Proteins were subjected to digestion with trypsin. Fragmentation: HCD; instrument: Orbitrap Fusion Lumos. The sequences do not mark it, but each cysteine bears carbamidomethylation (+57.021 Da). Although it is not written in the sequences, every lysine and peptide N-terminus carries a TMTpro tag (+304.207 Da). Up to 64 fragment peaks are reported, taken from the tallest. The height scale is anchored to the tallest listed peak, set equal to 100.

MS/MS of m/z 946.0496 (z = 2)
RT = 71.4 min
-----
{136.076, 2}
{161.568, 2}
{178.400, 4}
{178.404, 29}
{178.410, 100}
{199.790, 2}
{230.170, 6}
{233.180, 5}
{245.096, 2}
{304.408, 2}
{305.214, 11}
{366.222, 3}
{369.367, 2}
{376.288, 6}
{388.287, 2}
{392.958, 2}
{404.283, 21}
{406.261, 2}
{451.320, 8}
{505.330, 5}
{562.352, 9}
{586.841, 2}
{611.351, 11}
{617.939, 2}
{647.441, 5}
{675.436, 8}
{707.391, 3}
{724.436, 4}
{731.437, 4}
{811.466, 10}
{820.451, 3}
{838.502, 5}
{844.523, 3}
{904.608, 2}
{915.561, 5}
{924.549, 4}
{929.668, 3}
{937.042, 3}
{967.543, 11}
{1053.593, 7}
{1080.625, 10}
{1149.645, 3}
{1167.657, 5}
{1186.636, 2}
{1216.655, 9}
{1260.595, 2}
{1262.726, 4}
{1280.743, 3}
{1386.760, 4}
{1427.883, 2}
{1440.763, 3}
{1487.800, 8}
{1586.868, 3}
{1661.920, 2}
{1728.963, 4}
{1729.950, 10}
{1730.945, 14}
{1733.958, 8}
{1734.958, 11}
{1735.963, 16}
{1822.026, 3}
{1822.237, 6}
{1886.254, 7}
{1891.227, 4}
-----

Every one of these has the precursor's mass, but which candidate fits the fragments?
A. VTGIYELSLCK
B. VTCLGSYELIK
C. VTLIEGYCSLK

The peptide is VTGIYELSLCK (A). Matched fragment ions of the b and y series: 19 for A, 6 for B and 8 for C.

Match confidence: 0.99
Annotated peaks: 451.32 y1, 611.35 y2, 724.44 y3, 811.47 y4, 924.55 y5, 1053.59 y6, 1216.66 y7, 1386.76 y9, 1487.80 y10, 404.28 b1, 505.33 b2, 562.35 b3, 675.44 b4, 838.50 b5, 967.54 b6, 1080.63 b7, 1167.66 b8, 1280.74 b9, 1440.76 b10, 1149.65 b8-H2O, 1262.73 b9-H2O, 376.29 a1, 647.44 a4, 937.04 precursor-H2O++, 136.08 imm. Y, 305.21 tag ion